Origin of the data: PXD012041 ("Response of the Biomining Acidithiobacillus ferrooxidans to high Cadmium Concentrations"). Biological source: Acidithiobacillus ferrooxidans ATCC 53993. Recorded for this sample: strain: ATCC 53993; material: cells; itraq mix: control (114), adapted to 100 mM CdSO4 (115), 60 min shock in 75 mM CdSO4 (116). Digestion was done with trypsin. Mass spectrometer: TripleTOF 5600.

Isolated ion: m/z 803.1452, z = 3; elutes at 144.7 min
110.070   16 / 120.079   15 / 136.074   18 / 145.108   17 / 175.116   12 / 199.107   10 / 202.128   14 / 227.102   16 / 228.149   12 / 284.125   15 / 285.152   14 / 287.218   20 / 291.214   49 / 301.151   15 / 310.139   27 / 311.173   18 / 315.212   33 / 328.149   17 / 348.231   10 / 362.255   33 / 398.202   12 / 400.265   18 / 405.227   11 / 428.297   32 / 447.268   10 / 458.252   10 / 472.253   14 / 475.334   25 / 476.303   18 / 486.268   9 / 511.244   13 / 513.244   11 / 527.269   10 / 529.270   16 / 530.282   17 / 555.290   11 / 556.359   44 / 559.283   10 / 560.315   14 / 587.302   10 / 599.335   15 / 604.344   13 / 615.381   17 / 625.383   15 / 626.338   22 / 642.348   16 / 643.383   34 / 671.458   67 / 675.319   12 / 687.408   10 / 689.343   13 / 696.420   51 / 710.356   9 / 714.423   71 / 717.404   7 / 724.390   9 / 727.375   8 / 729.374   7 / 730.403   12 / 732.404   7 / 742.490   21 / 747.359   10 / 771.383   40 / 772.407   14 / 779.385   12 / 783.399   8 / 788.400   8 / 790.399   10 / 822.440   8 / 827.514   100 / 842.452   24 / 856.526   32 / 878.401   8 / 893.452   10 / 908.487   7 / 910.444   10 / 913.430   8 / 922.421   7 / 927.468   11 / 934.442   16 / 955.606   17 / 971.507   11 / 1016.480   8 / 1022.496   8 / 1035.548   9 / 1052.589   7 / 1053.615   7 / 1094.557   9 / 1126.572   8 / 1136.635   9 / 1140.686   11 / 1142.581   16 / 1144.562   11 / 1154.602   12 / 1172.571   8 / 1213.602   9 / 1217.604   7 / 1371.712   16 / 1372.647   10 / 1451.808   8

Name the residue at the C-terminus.
K = lysine.

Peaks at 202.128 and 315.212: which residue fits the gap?
The step is 113.084; leucine or isoleucine (L/I) has residue mass 113.084 and matches it.

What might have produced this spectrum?
1. (+144.10)-GILQSALPETINAVNAPVLAK(+144.10)	0.99

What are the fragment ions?
145.108 [tag ion], 199.107 [internal PE-CO], 202.128 [b(1)], 227.102 [internal PE], 287.218 [a(2)], 291.214 [y(1)], 310.139 [internal PET-H2O], 315.212 [b(2)], 328.149 [internal PET], 362.255 [y(2)], 428.297 [b(3)], 475.334 [y(3)], 556.359 [b(4)], 625.383 [b(5)-H2O], 643.383 [b(5)], 671.458 [y(5)], 696.420 [b(6)-H2O], 714.423 [b(6)], 742.490 [y(6)], 827.514 [b(7)], 856.526 [y(7)], 955.606 [y(8)], 1053.615 [b(9)], 1136.635 [b(10)-H2O], 1140.686 [y(10)]

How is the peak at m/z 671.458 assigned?
It is y(5) at m/z 671.458: the last 5 residues (PVLAK), charge 1+.

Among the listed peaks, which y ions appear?
y1, y2, y3, y5, y6, y7, y8 and y10.

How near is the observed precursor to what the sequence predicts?
Since the calculated m/z is 803.1436, the error works out to +2.0 ppm.